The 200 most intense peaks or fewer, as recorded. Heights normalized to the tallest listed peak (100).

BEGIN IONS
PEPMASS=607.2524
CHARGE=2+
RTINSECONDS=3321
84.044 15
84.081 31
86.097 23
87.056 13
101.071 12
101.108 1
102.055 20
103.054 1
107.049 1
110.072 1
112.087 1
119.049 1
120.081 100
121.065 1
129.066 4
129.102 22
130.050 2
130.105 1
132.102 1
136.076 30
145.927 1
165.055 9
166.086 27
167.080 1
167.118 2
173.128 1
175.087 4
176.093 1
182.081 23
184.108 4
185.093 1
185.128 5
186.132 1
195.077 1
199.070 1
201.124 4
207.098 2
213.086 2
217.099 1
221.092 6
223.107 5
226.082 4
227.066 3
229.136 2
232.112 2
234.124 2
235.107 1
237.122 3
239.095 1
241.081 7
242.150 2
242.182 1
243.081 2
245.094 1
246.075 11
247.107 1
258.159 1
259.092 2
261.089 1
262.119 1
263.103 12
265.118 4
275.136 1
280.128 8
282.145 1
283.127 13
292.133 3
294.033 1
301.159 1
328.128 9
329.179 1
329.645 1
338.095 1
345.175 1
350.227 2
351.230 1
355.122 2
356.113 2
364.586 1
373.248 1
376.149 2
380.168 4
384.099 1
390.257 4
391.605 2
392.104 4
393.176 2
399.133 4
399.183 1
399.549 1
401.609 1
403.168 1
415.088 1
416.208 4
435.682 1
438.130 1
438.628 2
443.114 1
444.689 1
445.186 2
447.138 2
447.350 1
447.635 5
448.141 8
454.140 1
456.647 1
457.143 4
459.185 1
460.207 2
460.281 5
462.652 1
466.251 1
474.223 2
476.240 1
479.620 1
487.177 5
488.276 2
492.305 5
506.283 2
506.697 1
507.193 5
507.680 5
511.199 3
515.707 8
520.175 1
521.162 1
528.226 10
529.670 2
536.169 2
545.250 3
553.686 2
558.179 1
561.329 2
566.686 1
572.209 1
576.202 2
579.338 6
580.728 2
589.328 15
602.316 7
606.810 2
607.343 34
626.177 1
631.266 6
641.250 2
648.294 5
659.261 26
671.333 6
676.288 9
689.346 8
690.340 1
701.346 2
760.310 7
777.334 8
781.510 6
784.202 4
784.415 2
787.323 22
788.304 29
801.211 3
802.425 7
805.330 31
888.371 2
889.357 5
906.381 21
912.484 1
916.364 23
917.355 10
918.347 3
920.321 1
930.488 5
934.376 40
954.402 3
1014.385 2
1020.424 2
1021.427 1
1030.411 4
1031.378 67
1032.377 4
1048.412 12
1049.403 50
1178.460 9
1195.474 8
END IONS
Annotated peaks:
Imm-E-H2O: 84.04
Imm-N: 87.06
a1: 101.07
Imm-E: 102.06
Imm-R-NH3: 112.09
Imm-F: 120.08
y1: 166.09
a2: 232.11
EE-H2O internal: 241.08
b2-NH3: 243.08
EE internal: 259.09
EM internal: 261.09
y2-H2O: 262.12
y2-NH3: 263.10
y2: 280.13
b5-H2O++: 329.65
b3-NH3: 399.18
b6++: 403.17
b3: 416.21
b7-NH3++: 459.19
b8-H2O++: 515.71
b4-NH3: 528.23
b4: 545.25
a5: 648.29
b5-NH3: 659.26
b5: 676.29
a6: 777.33
b6-H2O: 787.32
b6-NH3: 788.30
b6: 805.33
a7: 906.38
b7-H2O: 916.36
b7-NH3: 917.36
b7: 934.38
y7: 954.40
a8: 1020.42
a8 isotope: 1021.43
b8-H2O: 1030.41
b8-NH3: 1031.38
b8-NH3 isotope: 1032.38
b8: 1048.41
Peptide call: QMREMEENF - 99%
Molecular formula: C49H76N14O18S2; Calculated monoisotopic mass: 1212.4903 Da; Error: -0.1 ppm; Backbone bonds with an ion: 7 of 8; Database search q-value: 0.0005; Protein: Vimentin (VIM, P08670); Residues: 343-351; Organism: Homo sapiens
Looks chimeric with: KTDTGVSLQTY, 2+, precursor 606.81. Ions: y1 182.08, y2 283.13, b3 345.18, b6 602.32, b7 689.35, b8 802.43, b9 930.49

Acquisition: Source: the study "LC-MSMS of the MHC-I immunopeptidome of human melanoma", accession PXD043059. The material is from Homo sapiens. Sample details: extract: MHC class I immunoprecipitated peptides. Keep in mind that nobody digested this sample with a protease before measuring it. Recorded on orbitrap.